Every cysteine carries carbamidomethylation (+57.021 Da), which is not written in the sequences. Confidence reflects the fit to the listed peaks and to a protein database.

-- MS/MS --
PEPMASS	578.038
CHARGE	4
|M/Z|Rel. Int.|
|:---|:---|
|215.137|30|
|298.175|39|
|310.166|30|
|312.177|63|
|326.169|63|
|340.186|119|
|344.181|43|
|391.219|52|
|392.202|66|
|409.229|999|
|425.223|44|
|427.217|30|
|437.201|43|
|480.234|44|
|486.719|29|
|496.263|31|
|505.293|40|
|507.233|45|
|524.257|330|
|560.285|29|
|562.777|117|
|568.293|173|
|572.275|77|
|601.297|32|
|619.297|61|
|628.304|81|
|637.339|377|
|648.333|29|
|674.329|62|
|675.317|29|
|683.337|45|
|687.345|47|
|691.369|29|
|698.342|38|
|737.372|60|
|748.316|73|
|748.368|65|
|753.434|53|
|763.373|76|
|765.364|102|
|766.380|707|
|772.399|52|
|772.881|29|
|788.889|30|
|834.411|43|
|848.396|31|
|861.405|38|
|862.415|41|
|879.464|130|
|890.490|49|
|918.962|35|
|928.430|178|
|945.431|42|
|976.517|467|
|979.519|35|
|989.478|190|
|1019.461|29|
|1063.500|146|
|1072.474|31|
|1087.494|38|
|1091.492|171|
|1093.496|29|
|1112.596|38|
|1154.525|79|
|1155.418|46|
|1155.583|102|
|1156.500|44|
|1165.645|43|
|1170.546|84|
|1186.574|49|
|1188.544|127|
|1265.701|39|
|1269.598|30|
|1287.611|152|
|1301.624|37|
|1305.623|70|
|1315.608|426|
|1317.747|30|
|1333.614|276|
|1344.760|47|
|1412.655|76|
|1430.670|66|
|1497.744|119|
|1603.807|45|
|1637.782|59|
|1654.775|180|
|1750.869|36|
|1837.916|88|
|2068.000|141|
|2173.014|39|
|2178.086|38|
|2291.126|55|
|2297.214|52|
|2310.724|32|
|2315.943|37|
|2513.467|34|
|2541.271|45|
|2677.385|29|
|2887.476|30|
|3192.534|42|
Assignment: ELTELFHHYYPIEIDPHR
Posterior probability: 99%
PTMs: none | Elemental formula: C108H153N27O30 | Intensity explained: 57% | Cleavages seen: 12 of 17 | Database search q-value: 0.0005 | Protein match: 7-methylguanosine phosphate-specific 5'-nucleotidase (Nt5c3b, Q3UFY7) | Location: 76-93 | Observed mass: 2308.123 Da
Ion assignments: 215.137: a2+, 310.166: y5-H2O++, 312.177: y2+, 326.169: b3-H2O+, 340.186: int. PIE, 344.181: b3+, 391.219: y3-H2O+, 392.202: y3-NH3+, 409.229: y3+, 507.233: y4-NH3+, 524.257: y4+, 568.293: b5-H2O+, 637.339: y5+, 748.368: y6-H2O+, 763.373: b12-H2O++, 766.380: y6+, 788.889: y12++, 862.415: y13++, 879.464: y7+, 918.962: y14++, 976.517: y8+, 989.478: b8-H2O+, 1170.546: b9+, 1305.623: a10+, 1315.608: b10-H2O+, 1333.614: b10+, 1412.655: b11-H2O+, 1430.670: b11+, 1654.775: b13-H2O+

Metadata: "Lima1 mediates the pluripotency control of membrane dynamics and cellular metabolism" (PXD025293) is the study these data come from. Biological source: Mus musculus. Sample details: treatment: proximity-dependent biotinylation of Lima1 interactors; extract: anti-biotin antibody enrichment of biotinylated peptides. Digest: trypsin. The peptides were measured on timsTOF Pro. Charge deconvolution was applied to those fragments whose charge was readable.